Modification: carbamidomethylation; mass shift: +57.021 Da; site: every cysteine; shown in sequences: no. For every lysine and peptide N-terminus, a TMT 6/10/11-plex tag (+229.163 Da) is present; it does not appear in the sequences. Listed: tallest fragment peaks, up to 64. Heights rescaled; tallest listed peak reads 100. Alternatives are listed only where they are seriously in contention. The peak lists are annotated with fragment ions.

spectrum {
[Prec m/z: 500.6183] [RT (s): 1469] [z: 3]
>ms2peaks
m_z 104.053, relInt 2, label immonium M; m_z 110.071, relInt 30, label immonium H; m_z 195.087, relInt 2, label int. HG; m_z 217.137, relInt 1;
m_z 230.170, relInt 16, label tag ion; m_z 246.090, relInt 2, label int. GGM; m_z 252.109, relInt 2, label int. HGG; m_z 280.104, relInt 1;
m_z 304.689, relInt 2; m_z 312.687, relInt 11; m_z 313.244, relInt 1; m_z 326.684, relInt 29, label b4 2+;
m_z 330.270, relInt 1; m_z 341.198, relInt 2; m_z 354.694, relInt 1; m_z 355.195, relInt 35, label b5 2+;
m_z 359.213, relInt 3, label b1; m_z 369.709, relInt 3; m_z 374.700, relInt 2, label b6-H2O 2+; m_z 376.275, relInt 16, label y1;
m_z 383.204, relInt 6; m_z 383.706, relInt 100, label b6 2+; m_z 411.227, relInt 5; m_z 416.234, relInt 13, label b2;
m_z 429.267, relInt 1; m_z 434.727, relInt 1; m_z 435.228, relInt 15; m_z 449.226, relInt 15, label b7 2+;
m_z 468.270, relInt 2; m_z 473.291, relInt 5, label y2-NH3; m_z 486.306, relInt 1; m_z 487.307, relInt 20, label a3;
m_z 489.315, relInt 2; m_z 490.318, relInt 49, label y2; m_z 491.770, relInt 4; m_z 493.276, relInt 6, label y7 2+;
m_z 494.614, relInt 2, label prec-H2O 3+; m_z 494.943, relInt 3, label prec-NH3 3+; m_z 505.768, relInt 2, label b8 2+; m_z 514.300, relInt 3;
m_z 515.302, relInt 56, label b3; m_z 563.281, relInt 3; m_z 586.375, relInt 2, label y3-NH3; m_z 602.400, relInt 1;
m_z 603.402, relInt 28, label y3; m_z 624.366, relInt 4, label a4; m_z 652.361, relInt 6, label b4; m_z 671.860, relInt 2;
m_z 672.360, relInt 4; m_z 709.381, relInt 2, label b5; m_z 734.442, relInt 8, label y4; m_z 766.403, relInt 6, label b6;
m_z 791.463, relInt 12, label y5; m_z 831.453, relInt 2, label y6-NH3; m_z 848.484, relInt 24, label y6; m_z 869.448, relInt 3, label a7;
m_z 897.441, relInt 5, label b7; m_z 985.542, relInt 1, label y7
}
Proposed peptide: EGVHGGMINK - 99%
Modified residues: only the fixed ones | Formula: C59[13C]8H112N16[15N]2O18S | Theoretical neutral mass: 1498.8332 Da | Mass error: -0.1 ppm | Share of listed intensity explained: 87% | Cleavages seen: 9 of 9 | Neutral mass: 1498.833 Da | Residues whose order the peaks leave open: none

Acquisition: The sample analysed here came from Felis catus. Recorded for this sample: material: kidney medulla. Digestion enzyme: trypsin. Tandem mass spectra were obtained on Orbitrap Fusion Lumos.